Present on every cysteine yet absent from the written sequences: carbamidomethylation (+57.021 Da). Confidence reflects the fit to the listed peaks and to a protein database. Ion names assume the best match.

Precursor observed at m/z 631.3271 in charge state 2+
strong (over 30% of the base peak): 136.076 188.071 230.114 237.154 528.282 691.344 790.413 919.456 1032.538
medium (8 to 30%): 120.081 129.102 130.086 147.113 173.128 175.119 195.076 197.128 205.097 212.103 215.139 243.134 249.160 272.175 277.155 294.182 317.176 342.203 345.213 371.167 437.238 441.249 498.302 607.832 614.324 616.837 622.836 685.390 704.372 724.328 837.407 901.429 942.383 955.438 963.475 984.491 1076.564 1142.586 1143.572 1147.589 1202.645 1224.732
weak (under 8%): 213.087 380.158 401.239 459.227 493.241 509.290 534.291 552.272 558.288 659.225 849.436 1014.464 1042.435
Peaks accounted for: 147.113 [y1 +K], 294.182 [y2 +F], 441.249 [y3 +F], 528.282 [y4 +S], 691.344 [y5 +Y], 790.413 [y6 +V], 919.456 [y7 +E], 1032.538 [y8 +L], 230.114 [b2 +TQ], 129.102 [y1-H2O], 130.086 [y1-NH3], 277.155 [y2-NH3], 1142.586 [y9-H2O], 1143.572 [y9-NH3], 212.103 [b2-H2O], 213.087 [b2-NH3], 215.139 [internal LE-CO], 243.134 [internal LE], 342.203 [internal LEV], 120.081 [Imm-F], 136.076 [Imm-Y]
Call: TQLEVYSFFK (0.99)
Formula: C61H88N12O17; Precursor mass error: +0.5 ppm; Intensity explained: 51%; Bonds covered: 8 of 9; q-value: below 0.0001; Source protein: Uncharacterized protein (g.7817, A0A1B6G8R0); Position in protein: 95-104; Observed mass: 1260.640 Da; Order not shown by the fragments: T1-Q2
Likely interfering peptide: WLNFDLEPTK [z=2] - 345.213 [y3], 849.436 [y7], 963.475 [y8], 1076.564 [y9]

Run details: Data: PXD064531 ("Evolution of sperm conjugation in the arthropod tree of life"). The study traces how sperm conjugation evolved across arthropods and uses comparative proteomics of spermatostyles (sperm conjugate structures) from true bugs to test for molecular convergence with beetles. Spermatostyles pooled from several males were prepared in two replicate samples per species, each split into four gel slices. Sample details: organism: Cuerna striata; material: spermatostyles (pooled from several males); extract: SDS-PAGE gel slice, in-gel tryptic digest; fraction: gel slice 4. The digestion used trypsin. Instrument used: Orbitrap Fusion Lumos.